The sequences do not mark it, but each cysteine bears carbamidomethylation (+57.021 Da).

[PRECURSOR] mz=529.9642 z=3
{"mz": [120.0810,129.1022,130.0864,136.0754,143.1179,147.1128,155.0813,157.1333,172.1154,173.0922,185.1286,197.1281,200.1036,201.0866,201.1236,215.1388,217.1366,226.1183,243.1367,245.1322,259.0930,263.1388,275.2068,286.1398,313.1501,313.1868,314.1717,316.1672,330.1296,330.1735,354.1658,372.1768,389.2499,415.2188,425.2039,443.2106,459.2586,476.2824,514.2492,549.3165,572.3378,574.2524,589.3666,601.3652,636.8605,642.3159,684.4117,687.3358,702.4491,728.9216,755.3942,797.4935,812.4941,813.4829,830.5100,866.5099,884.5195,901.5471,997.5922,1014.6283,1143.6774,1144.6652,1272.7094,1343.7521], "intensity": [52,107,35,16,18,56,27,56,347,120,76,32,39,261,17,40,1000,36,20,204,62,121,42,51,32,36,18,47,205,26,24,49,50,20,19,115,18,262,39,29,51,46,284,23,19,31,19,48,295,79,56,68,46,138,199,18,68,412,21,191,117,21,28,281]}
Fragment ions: {"y1 +K": 147.11, "y2 +K": 275.21, "y3 +N": 389.25, "y4 +S": 476.28, "y5 +L": 589.37, "y6 +L": 702.45, "y7 +Q": 830.51, "y8 +A": 901.55, "y9 +L": 1014.63, "y10 +E": 1143.68, "y10++": 572.34, "y11 +E": 1272.71, "y11++": 636.86, "y12 +A": 1343.75, "y13++ +L": 728.92, "b2 +ML": 245.13, "b3 +A": 316.17, "b5 +EE": 574.25, "b6 +L": 687.34, "y1-H2O": 129.10, "y1-NH3": 130.09, "y4-NH3": 459.26, "y7-H2O": 812.49, "y7-NH3": 813.48, "y8-NH3": 884.52, "y9-NH3": 997.59, "a2": 217.14, "internal LA-CO": 157.13, "internal AE-CO": 173.09, "internal LA": 185.13, "internal AQ": 200.10, "internal AE": 201.09, "internal LS": 201.12, "internal EE": 259.09, "internal LAQ": 313.19, "internal LAE": 314.17, "internal AEE": 330.13, "internal EEL-H2O": 354.17, "internal EEL": 372.18, "internal LAEE": 443.21}
Rank 1: MLAEELAQLLSNKK
Confidence in the match: 99%
Modified residues: none
Molecular formula: C69H122N18O22S
Error: +0.4 ppm
Explained intensity: 82%
Species: Sordaria macrospora
Stretches of unproven order: none

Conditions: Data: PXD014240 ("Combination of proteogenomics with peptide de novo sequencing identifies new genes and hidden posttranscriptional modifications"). Sample origin: Sordaria macrospora. Sample conditions: strain: R19027 (wild type); genotype: wild type; genome: PRJNA391581; material: mycelium; time: 7 days; medium: BMM liquid medium; method: trypsin digestion, pH 8. Protease used: trypsin.